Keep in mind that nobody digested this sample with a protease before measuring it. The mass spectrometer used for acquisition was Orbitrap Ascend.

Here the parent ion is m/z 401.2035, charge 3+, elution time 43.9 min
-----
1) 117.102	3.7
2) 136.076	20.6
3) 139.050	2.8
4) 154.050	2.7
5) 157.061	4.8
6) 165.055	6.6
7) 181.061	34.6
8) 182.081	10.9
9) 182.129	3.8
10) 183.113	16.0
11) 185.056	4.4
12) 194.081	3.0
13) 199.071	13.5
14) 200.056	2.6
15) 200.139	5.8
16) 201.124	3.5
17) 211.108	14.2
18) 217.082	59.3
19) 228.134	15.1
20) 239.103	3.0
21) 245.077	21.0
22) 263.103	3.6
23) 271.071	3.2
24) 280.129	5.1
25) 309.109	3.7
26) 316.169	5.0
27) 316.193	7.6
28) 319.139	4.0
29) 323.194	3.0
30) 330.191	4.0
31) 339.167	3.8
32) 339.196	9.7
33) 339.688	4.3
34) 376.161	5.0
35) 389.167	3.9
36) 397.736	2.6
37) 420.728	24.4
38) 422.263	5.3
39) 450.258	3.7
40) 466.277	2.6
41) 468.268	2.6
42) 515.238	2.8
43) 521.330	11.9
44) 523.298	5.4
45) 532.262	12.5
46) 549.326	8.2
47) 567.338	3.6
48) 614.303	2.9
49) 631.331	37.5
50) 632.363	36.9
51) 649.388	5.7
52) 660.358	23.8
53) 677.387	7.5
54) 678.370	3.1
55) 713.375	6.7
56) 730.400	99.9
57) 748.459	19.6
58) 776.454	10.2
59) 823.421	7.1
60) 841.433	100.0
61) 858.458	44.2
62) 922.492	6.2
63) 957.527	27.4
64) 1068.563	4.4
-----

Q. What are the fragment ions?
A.
- y1 +Y, 182.08
- y2 +H, 319.14
- y3 +G, 376.16
- y4 +R, 532.26
- y5 +V, 631.33
- y5++, 316.17
- y6 +V, 730.40
- y7 +Q, 858.46
- y8 +V, 957.53
- b2 +DE, 245.08
- y4-NH3, 515.24
- y5-NH3, 614.30
- y6-NH3, 713.38
- y7-NH3, 841.43
- y9-H2O, 1068.56
- a2, 217.08
- int VQ-CO, 200.14
- int VQ, 228.13
- int VRGH, 450.26
- immonium Y, 136.08

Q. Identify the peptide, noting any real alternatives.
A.
- DEVQVVRGHY 99%

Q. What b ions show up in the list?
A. b2.

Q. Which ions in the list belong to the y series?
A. y1, y2, y3, y4, y5, y6, y7 and y8.

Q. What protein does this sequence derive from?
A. Ribosomal protein uL24-like (RPL26L1, Q9UNX3), residues 53 to 62; number of other genes with the same peptide: 1.

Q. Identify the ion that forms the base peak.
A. mz=841.433; ion=y7-NH3; description=the last 7 residues (QVVRGHY), charge 1+ after loss of ammonia